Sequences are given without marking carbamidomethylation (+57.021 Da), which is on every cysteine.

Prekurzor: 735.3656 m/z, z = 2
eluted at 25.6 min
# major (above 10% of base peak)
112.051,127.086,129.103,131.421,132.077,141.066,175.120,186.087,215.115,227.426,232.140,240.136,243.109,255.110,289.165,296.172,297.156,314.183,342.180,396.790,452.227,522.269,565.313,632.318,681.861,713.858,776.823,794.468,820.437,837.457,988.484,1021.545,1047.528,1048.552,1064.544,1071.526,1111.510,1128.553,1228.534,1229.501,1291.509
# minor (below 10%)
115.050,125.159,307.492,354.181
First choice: GGAGVGSM[Oxidation]TK[Carbamyl]IYGGR [probable]
Modified residues: oxidation on M8 and carbamylation on K10
Elemental formula: C60H100N20O21S
Precursor mass error: +5.0 ppm
Source protein: Small ribosomal subunit protein eS19 (RPS19, P39019)
Protein positions: 68-82
Precursor neutral mass: 1468.717 Da
Order not fixed by the main ion series: S7-M8, T9-K10
Assigned peaks: 115.050 [b2], 175.120 [y1], 186.087 [b3], 215.115 [y2-NH3], 232.140 [y2], 243.109 [b4], 289.165 [y3], 314.183 [a5], 342.180 [b5], 452.227 [y4], 565.313 [y5], 820.437 [y7-NH3], 837.457 [y7], 1071.526 [y9], 1111.510 [y10-NH3], 1128.553 [y10]

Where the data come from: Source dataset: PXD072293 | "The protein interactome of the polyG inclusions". Origin (species): Homo sapiens. The sample: strain: HEK293T; material: cells; genotype: nuclear polyG-EGFP overexpression; treatment: transfection with polyG-EGFP plasmid; time: 48 hours post transfection; extract: purified sarcosyl-insoluble inclusion fraction. The sample was digested using trypsin. Instrument: timsTOF Pro, HCD.